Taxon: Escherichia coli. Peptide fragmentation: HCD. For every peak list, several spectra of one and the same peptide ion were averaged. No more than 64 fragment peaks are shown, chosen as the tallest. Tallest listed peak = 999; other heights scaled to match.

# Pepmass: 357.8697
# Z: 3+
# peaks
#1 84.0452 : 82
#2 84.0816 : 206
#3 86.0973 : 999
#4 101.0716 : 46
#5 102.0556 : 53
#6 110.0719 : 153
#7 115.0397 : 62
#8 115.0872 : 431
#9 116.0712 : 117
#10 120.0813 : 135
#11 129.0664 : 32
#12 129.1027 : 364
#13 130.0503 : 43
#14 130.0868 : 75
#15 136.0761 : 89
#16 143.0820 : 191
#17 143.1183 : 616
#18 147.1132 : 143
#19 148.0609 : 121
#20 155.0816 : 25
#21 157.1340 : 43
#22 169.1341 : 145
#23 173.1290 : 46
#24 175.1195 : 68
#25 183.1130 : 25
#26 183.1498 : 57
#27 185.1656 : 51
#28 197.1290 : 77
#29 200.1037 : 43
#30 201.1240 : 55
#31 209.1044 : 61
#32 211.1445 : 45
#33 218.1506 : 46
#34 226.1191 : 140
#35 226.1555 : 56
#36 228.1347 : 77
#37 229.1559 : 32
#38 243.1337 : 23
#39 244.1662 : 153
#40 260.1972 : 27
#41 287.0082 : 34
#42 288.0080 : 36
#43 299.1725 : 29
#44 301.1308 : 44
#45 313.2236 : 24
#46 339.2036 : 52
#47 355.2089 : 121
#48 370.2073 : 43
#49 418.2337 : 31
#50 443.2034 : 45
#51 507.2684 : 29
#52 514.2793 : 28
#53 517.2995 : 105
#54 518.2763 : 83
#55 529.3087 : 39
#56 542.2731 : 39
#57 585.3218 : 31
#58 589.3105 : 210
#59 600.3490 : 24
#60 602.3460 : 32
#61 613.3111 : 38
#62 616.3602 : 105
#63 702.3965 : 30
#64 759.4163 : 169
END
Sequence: AAGLGIAYHAK
ID confidence: 99%
Mods: none; Formula: C49H78N14O13; Intensity explained: 57%; Cleavages seen: 9 of 10
Interpreted peaks: 147.11 y1 | 218.15 y2 | 355.21 y3 | 518.28 y4 | 589.31 y5 | 702.40 y6 | 759.42 y7 | 143.08 b2 | 200.10 b3 | 370.21 b5 | 129.10 y1-H2O | 130.09 y1-NH3 | 201.12 y2-NH3 | 115.09 a2 | 101.07 internal AG-CO | 129.07 internal AG | 209.10 internal HA | 228.13 internal GLG | 299.17 internal AGLG | 301.13 internal YH | 443.20 internal AYHA | 84.08 immonium K-NH3 | 86.10 immonium L/I | 110.07 immonium H | 136.08 immonium Y